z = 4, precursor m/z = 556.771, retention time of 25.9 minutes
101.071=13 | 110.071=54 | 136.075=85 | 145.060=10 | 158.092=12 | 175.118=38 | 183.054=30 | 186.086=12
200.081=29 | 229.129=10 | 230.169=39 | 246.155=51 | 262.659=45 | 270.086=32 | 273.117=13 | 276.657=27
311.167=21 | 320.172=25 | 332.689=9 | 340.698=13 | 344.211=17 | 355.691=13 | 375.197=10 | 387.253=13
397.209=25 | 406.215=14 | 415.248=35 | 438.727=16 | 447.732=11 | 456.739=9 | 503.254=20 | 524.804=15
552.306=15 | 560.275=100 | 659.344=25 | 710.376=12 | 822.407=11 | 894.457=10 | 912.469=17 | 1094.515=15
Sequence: [+229.1629]-NAHSATTW[+31.9898]SGQYVGGAEAR, probability 90%
Modifications: a TMT 6/10/11-plex tag on the N-terminus and dioxidation on W8
Calculated mass: 2223.0508 Da
Share of listed intensity explained: 81%
Source protein: Streptavidin (P22629)
Fragment annotation:
101.071 → Q immonium
110.071 → H immonium
136.075 → Y immonium
145.060 → internal SG
158.092 → y1-17
175.118 → y1
186.086 → internal GQ
229.129 → y2-17
230.169 → whole tag
246.155 → y2
273.117 → internal SGQ
276.657 → b3^2
311.167 → b4-18^2
320.172 → b4^2
344.211 → b1
355.691 → b5^2
375.197 → y3
387.253 → a2
397.209 → b6-18^2
406.215 → b6^2
415.248 → b2
447.732 → b7-18^2
456.739 → b7^2
503.254 → y5
552.306 → b3
560.275 → y6
659.344 → y7
710.376 → b5
822.407 → y8
894.457 → b7-18
912.469 → b7
1094.515 → y11

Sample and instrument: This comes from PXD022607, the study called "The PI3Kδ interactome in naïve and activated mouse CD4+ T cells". Species sampled: Mus musculus. Experimental condition: material: CD4+ T cell blasts; extract: streptavidin affinity purification; mixed: p110δ-AviTag vs control pull-down, unstimulated vs TCR-stimulated. Digestion enzyme: trypsin. Instrument = Q Exactive Plus; fragmentation = HCD.